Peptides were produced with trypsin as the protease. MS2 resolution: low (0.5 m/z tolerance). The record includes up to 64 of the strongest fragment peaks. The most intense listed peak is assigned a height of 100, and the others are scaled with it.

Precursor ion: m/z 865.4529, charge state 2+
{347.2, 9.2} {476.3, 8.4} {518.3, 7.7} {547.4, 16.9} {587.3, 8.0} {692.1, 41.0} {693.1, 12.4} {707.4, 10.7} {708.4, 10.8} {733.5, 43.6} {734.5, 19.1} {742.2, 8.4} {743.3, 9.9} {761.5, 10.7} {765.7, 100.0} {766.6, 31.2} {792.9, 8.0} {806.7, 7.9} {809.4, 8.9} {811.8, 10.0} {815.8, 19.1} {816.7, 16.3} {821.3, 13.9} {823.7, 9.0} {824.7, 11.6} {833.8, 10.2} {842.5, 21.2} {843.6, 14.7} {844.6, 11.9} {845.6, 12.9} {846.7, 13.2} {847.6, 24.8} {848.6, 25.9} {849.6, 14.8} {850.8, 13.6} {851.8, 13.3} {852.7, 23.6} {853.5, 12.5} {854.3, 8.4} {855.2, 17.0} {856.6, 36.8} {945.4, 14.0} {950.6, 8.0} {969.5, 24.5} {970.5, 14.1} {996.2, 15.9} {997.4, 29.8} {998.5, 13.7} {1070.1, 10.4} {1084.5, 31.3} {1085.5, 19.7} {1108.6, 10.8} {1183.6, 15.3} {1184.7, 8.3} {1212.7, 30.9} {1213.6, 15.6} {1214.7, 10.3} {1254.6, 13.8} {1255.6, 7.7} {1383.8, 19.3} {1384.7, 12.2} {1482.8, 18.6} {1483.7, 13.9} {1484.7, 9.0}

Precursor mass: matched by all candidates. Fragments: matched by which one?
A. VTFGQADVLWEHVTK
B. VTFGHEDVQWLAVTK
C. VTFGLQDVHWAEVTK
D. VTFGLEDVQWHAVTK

C
Per candidate, the matched b and y ions number 7 for A, 8 for B, 18 for C and 9 for D.

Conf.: 99%
Matched peaks:
y3: 347.2
y4: 476.3
y5: 547.4
y6: 733.5
y8: 969.5
y9: 1084.5
y10: 1212.7
y12++: 692.1
y13++: 765.7
b5: 518.3
b7: 761.5
b9: 997.4
b10: 1183.6
b11: 1254.6
b12: 1383.8
b13: 1482.8
b8-H2O: 842.5
precursor-H2O++: 856.6
y6 isotope: 734.5
b8-H2O isotope: 843.6
y8 isotope: 970.5
b9 isotope: 998.5
y9 isotope: 1085.5
b10 isotope: 1184.7
y10 isotope: 1213.6
b11 isotope: 1255.6
b12 isotope: 1384.7
b13 isotope: 1483.7